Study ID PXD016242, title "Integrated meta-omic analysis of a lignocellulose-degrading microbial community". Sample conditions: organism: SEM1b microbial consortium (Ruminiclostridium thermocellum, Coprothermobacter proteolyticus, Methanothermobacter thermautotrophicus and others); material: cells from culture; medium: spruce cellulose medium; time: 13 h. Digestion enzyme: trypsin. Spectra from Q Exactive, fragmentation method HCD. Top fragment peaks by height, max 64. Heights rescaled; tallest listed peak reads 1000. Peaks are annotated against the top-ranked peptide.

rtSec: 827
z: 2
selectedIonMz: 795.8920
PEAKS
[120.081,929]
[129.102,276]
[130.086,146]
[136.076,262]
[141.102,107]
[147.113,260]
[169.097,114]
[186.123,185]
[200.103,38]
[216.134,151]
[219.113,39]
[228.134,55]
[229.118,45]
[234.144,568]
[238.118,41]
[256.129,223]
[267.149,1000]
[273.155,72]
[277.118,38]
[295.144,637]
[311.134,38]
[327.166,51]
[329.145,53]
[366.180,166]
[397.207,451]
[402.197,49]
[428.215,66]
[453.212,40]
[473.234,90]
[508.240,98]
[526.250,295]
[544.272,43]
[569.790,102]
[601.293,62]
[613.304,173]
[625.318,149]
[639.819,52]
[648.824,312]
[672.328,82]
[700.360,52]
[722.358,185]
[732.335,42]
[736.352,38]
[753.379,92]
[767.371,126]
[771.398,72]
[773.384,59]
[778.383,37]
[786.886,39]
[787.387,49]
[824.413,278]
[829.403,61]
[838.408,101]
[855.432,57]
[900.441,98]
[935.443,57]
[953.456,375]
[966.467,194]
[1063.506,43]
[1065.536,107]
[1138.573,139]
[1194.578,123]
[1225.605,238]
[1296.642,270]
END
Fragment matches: 147.113 y_1, 234.144 y_2, 397.207 y_3, 526.250 y_4, 625.318 y_5, 753.379 y_6, 824.413 y_7, 953.456 y_8, 1138.573 y_9, 569.790 y_9++, 1225.605 y_10, 613.304 y_10++, 1296.642 y_11, 648.824 y_11++, 722.358 y_12++, 295.144 b_2, 366.180 b_3, 453.212 b_4, 767.371 b_6, 838.408 b_7, 966.467 b_8, 1065.536 b_9, 1194.578 b_10, 129.102 y_1-H2O, 130.086 y_1-NH3, 216.134 y_2-H2O, 508.240 y_4-H2O, 736.352 y_6-NH3, 935.443 y_8-H2O, 639.819 y_11-H2O++, 267.149 a_2, 786.886 parent-H2O++, 200.103 int(AQ), 219.113 int(FA), 228.134 int(QV), 229.118 int(VE), 273.155 int(SK[Carbamidomethyl]), 311.134 int(EAQ-H2O), 329.145 int(EAQ), 402.197 int(SK[Carbamidomethyl]E), 428.215 int(EAQV), 473.234 int(ASK[Carbamidomethyl]E), 120.081 Imm-F, 136.076 Imm-Y, 787.387 parent-H2O++ iso1
Best match: FFASK[Carbamidomethyl]EAQVEYSK (90%)
Elemental formula: C73H107N17O23 | Matched intensity: 86% | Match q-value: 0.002 | Protein's organism: Acetivibrio thermocellus | Neutral mass: 1589.769 Da | Order not fixed by the main ion series: none